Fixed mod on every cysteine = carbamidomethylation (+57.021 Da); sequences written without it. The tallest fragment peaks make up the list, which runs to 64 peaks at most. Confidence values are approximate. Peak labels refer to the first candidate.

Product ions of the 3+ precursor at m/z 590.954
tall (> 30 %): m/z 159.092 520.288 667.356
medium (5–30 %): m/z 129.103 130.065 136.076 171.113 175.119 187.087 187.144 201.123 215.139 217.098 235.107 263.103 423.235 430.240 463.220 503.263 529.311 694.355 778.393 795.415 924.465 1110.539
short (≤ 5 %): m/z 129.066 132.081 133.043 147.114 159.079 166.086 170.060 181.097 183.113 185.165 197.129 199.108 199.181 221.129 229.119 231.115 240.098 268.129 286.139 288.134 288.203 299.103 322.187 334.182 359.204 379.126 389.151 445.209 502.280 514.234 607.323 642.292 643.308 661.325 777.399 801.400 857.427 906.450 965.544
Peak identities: 175.12 = y1 | 322.19 = y2 | 423.24 = y3 | 520.29 = y4 | 667.36 = y5 | 334.18 = y5^2+ | 795.42 = y6 | 924.47 = y7 | 1110.54 = y8 | 263.10 = b2 | 463.22 = b4 | 661.33 = b6 | 502.28 = y4-H2O | 503.26 = y4-NH3 | 777.40 = y6-H2O | 778.39 = y6-NH3 | 906.45 = y7-H2O | 445.21 = b4-H2O | 643.31 = b6-H2O | 235.11 = a2 | 171.11 = internal-PT-CO | 181.10 = internal-PT-H2O | 183.11 = internal-IS-H2O | 199.11 = internal-PT | 201.12 = internal-IS | 229.12 = internal-DI | 268.13 = internal-SPT-H2O | 286.14 = internal-SPT | 288.13 = internal-TW | 514.23 = internal-PTWE | 642.29 = internal-PTWEQ | 159.09 = imm W
Proposed peptide: FDISPTWEQFPTFR (prob. 0.99)
Modifications: none
Calculated mass: 1769.8413 Da
Share of listed intensity explained: 67%
Backbone bonds with an ion: 10 of 13
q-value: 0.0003
Neutral mass: 1769.840 Da
Residues the ladder does not order: F1-D2, I3-S4, P5-T6

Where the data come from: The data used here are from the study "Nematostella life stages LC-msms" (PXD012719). Species of origin: Nematostella vectensis. The protein sample was treated with trypsin for digestion. The instrument in this experiment was Q Exactive. Note that fragments of known charge are reported as if singly charged.